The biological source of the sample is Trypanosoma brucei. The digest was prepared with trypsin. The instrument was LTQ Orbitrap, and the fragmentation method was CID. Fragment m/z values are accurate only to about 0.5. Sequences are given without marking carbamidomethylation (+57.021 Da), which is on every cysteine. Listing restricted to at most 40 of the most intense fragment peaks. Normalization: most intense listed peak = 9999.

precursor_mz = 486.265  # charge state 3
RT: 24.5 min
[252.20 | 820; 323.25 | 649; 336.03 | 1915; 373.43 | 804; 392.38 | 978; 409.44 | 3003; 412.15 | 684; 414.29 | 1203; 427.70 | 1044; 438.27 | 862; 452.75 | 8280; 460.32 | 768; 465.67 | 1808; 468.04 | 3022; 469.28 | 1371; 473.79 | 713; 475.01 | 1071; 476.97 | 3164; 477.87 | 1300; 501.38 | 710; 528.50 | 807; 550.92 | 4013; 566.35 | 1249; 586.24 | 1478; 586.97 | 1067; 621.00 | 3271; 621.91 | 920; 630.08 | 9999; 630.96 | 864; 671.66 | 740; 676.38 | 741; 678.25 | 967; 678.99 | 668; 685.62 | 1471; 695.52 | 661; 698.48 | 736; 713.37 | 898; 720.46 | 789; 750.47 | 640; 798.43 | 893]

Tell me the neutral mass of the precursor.
1455.773 Da = 3 × (m/z − 1.00728).

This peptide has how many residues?
Residue count: 14.

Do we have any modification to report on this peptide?
None to report.

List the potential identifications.
TPSAVQEVAAEAKR, probability 0.99

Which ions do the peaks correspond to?
252.20 is y4++, 323.25 is y6++, 501.38 is y9++, 550.92 is y10++, 586.24 is y11++, 630.08 is y12++, 678.25 is y13++, 452.75 is y13+++, 713.37 is b7, 621.00 is y12-H2O++, 438.27 is b5-H2O, 566.35 is b6-H2O

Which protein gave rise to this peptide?
Thimet oligopeptidase A, putative (Tb07.8P12.250, Q57U35), residues 22 to 35.

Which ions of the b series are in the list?
b7.

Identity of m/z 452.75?
m/z 452.75 is labelled y13+++, which refers to the last 13 residues (PSAVQEVAAEAKR), charge 3+.

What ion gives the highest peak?
m/z 630.08 corresponds to y12++, i.e. the last 12 residues (SAVQEVAAEAKR), charge 2+.